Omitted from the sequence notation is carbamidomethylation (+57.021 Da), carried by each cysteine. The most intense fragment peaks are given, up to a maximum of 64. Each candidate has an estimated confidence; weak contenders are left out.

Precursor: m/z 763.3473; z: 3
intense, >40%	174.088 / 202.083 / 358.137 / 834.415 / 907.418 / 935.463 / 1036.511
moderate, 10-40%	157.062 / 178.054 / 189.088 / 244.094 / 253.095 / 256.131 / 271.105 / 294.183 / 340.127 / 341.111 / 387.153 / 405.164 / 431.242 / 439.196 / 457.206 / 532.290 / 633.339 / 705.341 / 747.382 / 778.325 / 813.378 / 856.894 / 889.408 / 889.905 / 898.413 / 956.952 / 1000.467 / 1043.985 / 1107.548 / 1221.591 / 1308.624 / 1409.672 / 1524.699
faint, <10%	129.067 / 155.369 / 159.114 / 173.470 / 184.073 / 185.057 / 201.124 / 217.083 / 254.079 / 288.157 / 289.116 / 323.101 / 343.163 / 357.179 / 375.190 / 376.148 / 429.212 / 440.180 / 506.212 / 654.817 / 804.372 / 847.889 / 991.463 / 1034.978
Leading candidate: NSSSVTSTDTSNATTSNTTHFK - 99%
Chemical formula: C91H146N28O41 | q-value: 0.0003 | Protein: S-layer protein (KsCSTR_09970, A0A6G7GLF5) | Species: Kuenenia stuttgartiensis | Observed mass: 2287.020 Da | Specificity: one end was not made by the enzyme
Peak labels:
ion	m/z
y2	294.183
y3	431.242
y4	532.290
y5	633.339
y6	747.382
y7	834.415
y8	935.463
y9	1036.511
y10	1107.548
y11	1221.591
y12	1308.624
y12^2	654.817
y13	1409.672
y13^2	705.341
y14	1524.699
y15^2	813.378
y16^2	856.894
y17^2	907.418
y18^2	956.952
y19^2	1000.467
y20^2	1043.985
b2	202.083
b3	289.116
b4	376.148
y15-H2O^2	804.372
y16-H2O^2	847.889
y17-H2O^2	898.413
y19-H2O^2	991.463
y20-H2O^2	1034.978
b2-H2O	184.073
b2-NH3	185.057
b3-H2O	271.105
b4-H2O	358.137
b5-H2O	457.206
a2	174.088
int TS	189.088
int VT	201.124
int TD	217.083
int SVT	288.157
int SSVT	375.190
int TSTD	405.164

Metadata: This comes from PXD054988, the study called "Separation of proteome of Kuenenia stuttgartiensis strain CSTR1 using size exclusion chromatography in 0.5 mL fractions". Organism of origin: Candidatus Kuenenia stuttgartensis. Conditions of this sample: run type: fraction series; strain: CSTR1; material: cell extract; extract: size exclusion fraction F3 (0.5 mL); fraction: F3. Digestion enzyme: trypsin. Instrument: Orbitrap Fusion (fragmentation by HCD).